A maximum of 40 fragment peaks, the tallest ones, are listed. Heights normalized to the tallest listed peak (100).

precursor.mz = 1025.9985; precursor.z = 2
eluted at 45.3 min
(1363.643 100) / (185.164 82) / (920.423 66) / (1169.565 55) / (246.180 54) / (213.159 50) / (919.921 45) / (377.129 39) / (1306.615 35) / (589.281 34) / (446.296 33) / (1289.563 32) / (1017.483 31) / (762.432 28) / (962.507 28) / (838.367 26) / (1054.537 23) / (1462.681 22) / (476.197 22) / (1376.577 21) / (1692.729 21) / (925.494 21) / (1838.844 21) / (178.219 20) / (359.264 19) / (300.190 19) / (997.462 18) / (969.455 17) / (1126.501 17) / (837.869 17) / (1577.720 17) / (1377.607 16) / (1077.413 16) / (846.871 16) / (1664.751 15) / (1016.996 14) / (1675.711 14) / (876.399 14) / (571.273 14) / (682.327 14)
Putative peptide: IVSSSDVGHDEYSTQSLVK [99%]
Modifications: none
Molecular formula: C87H139N23O34
Bonds covered: 16 of 18
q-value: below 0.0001
Source protein: Spectrin beta chain, non-erythrocytic 1 (SPTBN1, Q01082)
Position in protein: 766-784
Residues the ladder does not order: T14-Q15, V18-K19
Annotation: y2+ +VK = 246.18, y3+ +L = 359.26, y4+ +S = 446.30, y7+ +STQ = 762.43, y8+ +Y = 925.49, y9+ +E = 1054.54, y10+ +D = 1169.57, y11+ +H = 1306.62, y12+ +G = 1363.64, y12++ = 682.33, y14+ +DV = 1577.72, y15+ +S = 1664.75, y16++ +S = 876.40, y17+ +S = 1838.84, y17++ = 919.92, y18++ +V = 969.46, b2+ +IV = 213.16, b3+ +S = 300.19, b6+ +SSD = 589.28, b10+ = 997.46, b11+ +E = 1126.50, b12+ +Y = 1289.56, b13+ +S = 1376.58, b16+ +TQS = 1692.73, b16++ = 846.87, b6-H2O+ = 571.27, b16-NH3+ = 1675.71, b16-H2O++ = 837.87, a2+ = 185.16, prec-H2O++ = 1017.00, prec-NH3++ = 1017.48, internal-SSSD = 377.13, b16-H2O++ 13C = 838.37, y17++ 13C = 920.42

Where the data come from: Sample: Homo sapiens. Recorded for this sample: material: retinal pigment epithelium, organelle-enriched fraction; clinical group: early AMD (Minnesota Grading System stage 2). Protein cleavage by trypsin. The mass spectrometer was Orbitrap Fusion Lumos.